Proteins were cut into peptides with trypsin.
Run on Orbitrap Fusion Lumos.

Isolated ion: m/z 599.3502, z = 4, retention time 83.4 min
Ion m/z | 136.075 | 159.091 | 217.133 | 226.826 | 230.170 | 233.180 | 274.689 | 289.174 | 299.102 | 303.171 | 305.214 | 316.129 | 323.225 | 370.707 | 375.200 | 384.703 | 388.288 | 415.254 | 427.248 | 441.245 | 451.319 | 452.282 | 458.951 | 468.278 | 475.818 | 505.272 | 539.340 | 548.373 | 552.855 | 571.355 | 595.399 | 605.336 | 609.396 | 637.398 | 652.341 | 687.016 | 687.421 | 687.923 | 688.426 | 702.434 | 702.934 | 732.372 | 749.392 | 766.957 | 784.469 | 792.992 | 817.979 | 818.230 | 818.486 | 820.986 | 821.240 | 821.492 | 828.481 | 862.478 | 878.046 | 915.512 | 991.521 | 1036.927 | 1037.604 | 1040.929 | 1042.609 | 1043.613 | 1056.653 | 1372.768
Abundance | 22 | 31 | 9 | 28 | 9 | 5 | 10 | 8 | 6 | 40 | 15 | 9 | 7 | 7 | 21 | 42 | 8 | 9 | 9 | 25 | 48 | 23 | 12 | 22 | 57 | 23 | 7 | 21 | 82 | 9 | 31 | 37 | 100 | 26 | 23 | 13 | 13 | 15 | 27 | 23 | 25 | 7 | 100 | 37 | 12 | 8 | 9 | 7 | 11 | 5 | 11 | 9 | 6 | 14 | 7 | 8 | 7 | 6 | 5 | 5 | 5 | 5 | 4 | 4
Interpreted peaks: 505.27: y5, 652.34: y6, 749.39: y7, 375.20: y7++, 862.48: y8, 991.52: y9, 475.82: b3++, 552.86: b5++, 609.40: b6++, 702.43: b7++, 766.96: b8++, 732.37: y7-NH3, 316.13: internal WE, 159.09: imm(W), 305.21: cleaved tag, 702.93: b7++ M+1
Candidate peptides:
- [TMTpro]-VK[TMTpro]NPGLWELPFGTTAR (99%)
Modifications: a TMTpro tag on the N-terminus and a TMTpro tag on K2
Formula: C99[13C]14H178N24[15N]4O28
Calculated monoisotopic mass: 2393.3716 Da
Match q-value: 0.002
Precursor neutral mass: 2393.372 Da